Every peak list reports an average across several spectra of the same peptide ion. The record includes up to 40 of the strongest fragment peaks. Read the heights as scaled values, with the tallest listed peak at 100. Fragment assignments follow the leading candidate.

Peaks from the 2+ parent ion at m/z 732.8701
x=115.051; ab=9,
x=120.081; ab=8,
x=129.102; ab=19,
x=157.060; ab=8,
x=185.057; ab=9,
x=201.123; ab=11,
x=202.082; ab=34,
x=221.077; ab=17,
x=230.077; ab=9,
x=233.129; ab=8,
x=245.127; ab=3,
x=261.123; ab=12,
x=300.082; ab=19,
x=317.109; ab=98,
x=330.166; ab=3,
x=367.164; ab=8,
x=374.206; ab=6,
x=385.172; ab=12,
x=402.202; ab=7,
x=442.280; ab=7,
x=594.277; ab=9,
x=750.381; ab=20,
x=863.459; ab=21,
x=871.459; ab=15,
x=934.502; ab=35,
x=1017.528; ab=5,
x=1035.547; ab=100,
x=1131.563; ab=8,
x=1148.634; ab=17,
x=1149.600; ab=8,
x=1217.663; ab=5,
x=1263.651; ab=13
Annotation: y2 221.077 | y5 594.277 | y6 750.381 | y7 863.459 | y8 934.502 | y9 1035.547 | y10 1148.634 | y11 1263.651 | b2 202.082 | b3 317.109 | b8 871.459 | b10 1131.563 | y9-H2O 1017.528 | b2-NH3 185.057 | b3-NH3 300.082 | int. LS 201.123 | int. ND 230.077 | int. PY-CO 233.129 | int. PY 261.123 | int. DIT 330.166 | int. PYL 374.206 | int. TALR 442.280
Best hit: SNDITALRPYLSD
Confidence: 0.99
Theoretical neutral mass: 1463.7256 Da; Backbone bonds with an ion: 9 of 12; Source protein: Uncharacterized lipoprotein YbjP (ybjP, P75818); Protein positions: 57-69; Organism: Escherichia coli; Residues whose order the peaks leave open: S1-N2, P9-Y10, S12-D13

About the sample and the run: The sample was sourced from Escherichia coli. Precursor fragmentation: HCD.